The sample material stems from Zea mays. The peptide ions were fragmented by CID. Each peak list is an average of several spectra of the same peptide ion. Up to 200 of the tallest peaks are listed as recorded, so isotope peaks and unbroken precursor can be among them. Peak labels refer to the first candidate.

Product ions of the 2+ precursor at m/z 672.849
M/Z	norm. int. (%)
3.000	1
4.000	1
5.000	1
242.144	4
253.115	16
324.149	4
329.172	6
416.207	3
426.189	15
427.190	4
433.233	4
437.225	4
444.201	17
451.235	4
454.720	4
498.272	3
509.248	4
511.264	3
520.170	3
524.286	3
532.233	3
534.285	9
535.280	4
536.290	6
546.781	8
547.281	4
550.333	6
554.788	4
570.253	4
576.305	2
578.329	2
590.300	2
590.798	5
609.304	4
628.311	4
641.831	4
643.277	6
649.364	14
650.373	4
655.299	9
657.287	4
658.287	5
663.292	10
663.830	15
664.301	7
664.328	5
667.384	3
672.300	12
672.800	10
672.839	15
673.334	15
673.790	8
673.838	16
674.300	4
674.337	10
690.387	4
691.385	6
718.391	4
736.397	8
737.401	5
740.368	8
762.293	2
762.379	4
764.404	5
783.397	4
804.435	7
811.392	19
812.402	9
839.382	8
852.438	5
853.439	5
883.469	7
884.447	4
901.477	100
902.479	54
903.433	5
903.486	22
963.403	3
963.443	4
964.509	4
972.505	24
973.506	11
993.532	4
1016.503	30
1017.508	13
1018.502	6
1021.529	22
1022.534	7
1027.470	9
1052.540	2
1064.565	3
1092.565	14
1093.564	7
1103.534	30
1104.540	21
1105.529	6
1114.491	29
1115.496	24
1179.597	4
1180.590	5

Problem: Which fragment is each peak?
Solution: y8 = 901.477, y8 13C = 902.479, y10 = 1103.534, y9 = 1016.503, y8 13C2 = 903.486, b10 = 1021.529, y10 13C = 1104.540, b8 = 811.392, b5 = 444.201, precursor 2+ 13C2 = 673.838, y2 = 253.115, b5-H2O = 426.189, precursor 2+ 13C = 673.334, precursor-H2O 2+ = 663.830, precursor 2+ = 672.839, b11 = 1092.565, int. PNRPIA = 649.364, y9 13C = 1017.508, precursor 2+ 13C3 = 674.337, y5 = 534.285, b8 13C = 812.402, b7 = 655.299, b11 2+ = 546.781, b11 13C = 1093.564, b10 13C = 1022.534, y7 = 804.435, y8-H2O = 883.469, y10 13C2 = 1105.529, b4 = 329.172, y9 13C2 = 1018.502, b12 13C = 1180.590, precursor-H2O 2+ 13C = 664.328, b3 = 242.144, y8 2+ = 451.235, b12 = 1179.597, y6 = 690.387, y5 13C = 535.280, y4 = 437.225, a8 = 783.397, b11 2+ 13C = 547.281, b9 2+ = 454.720, y3 = 324.149, b5-H2O 13C = 427.190, int. PNRPIA 13C = 650.373, a10 = 993.532, y12-H2O 2+ = 628.311, y8-NH3 = 884.447, a5 = 416.207, b10 2+ = 511.264, a11 = 1064.565, int. PNRPI = 578.329, b12 2+ = 590.300

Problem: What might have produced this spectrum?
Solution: AGLSDPNRPIASF
Chance of being right: 99%
Not ruled out: -